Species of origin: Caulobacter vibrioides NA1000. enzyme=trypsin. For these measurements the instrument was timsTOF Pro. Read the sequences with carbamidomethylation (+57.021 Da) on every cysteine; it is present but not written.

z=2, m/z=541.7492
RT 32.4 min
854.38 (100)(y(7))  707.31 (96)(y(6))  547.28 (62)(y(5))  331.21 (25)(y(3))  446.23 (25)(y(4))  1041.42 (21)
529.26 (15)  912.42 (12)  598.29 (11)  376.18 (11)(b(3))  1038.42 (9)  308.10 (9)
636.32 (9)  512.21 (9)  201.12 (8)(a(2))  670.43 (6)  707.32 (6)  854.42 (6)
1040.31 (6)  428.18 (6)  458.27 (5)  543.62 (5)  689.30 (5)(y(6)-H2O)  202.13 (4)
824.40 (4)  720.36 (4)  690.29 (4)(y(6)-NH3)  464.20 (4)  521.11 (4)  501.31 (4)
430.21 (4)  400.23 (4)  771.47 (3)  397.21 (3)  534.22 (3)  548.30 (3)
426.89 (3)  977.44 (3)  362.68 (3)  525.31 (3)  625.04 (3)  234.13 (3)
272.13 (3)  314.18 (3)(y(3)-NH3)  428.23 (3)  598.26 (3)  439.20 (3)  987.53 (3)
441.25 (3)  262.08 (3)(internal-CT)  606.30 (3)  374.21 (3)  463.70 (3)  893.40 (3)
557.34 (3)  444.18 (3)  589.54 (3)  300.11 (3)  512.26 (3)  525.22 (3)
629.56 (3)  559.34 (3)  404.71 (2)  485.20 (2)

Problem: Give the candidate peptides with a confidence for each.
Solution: DLFCTN[+0.9840]GVR (confidence 0.99)